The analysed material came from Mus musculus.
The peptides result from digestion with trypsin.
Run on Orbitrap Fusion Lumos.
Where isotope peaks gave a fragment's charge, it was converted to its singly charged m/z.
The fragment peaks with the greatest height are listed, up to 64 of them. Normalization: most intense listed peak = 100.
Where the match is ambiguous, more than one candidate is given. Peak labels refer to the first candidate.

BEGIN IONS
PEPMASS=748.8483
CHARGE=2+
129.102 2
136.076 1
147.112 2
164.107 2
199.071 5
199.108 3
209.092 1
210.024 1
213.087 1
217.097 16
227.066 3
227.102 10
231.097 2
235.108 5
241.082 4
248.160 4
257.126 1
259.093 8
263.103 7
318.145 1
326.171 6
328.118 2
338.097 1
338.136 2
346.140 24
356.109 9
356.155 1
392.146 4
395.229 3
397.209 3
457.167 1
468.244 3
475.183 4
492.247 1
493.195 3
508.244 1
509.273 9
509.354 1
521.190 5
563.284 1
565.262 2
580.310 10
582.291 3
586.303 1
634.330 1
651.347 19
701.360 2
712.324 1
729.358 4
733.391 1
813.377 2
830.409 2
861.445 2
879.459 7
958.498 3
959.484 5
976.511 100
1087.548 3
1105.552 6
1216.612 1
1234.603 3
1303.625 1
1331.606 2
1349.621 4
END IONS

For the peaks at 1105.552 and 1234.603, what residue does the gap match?
Observed 129.051, residue mass 129.043, matched to glutamate (E).

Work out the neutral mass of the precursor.
In daltons, 1495.682, from (m/z − 1.00728) × 2.

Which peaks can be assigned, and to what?
147.112 is y1 +K, 248.160 is y2 +T, 395.229 is y3 +F, 509.273 is y4 +N, 580.310 is y5 +A, 651.347 is y6 +A, 879.459 is y8 +EV, 976.511 is y9 +P, 1105.552 is y10 +E, 1234.603 is y11 +E, 1349.621 is y12 +S[Formyl], 263.103 is b2 +FS[Formyl], 392.146 is b3 +E, 521.190 is b4 +E, 129.102 is y1-H2O, 492.247 is y4-NH3, 563.284 is y5-NH3, 733.391 is y7-NH3, 861.445 is y8-H2O, 958.498 is y9-H2O, 959.484 is y9-NH3, 1087.548 is y10-H2O, 1331.606 is y12-H2O, 235.108 is a2, 493.195 is a4, 199.108 is int EP-CO, 209.092 is int EP-H2O, 227.102 is int EP, 231.097 is int EE-CO, 241.082 is int EE-H2O, 257.126 is int AAN, 259.093 is int EE, 326.171 is int PEV, 397.209 is int PEVA, 468.244 is int PEVAA, 582.291 is int PEVAAN

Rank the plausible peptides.
FS[Formyl]EEPEVAANFTK, 85%